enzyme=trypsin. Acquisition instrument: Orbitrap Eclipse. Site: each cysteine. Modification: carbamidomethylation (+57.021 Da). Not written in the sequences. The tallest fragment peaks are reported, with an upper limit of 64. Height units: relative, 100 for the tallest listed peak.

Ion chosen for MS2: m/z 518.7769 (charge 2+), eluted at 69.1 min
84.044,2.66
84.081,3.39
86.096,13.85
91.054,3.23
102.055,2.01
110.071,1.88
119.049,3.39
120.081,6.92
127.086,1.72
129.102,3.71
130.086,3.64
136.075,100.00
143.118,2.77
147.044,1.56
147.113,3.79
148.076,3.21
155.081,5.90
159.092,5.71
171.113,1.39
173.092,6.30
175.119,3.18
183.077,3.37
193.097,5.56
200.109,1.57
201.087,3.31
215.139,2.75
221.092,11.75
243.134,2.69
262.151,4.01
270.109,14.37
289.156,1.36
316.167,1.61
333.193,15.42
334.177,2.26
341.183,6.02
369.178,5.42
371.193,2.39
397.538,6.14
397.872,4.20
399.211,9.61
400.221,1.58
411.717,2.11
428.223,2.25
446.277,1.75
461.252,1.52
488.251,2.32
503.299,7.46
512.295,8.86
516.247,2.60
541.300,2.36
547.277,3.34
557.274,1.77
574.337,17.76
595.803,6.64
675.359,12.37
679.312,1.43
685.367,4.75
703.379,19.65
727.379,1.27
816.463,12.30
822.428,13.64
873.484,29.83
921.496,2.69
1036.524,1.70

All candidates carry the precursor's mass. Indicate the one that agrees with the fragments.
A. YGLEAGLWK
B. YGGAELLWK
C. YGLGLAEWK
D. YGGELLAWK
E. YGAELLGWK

It's A: YGLEAGLWK.

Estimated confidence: almost certain, 99%
Identified fragments: 136.075: immonium Y | 873.484: y8 | 703.379: y6 | 574.337: y5 | 333.193: y2 | 86.096: immonium L/I | 816.463: y7 | 221.092: b2 | 503.299: y4 | 173.092: int(EA-28) | 159.092: immonium W | 193.097: a2 | 685.367: y6-18 | 147.113: y1 | 129.102: y1-18 | 130.086: y1-17 | 84.081: immonium K-17 | 183.077: int(EA-18) | 201.087: int(EA) | 143.118: int(GL-28) | 215.139: int(LE-28) | 243.134: int(LE) | 84.044: immonium E-18 | 516.247: b5-18 | 371.193: int(GLEA) | 334.177: b3 | 102.055: immonium E | 446.277: y3 | 316.167: b3-18 | 400.221: y7-17^2 | 171.113: int(GL)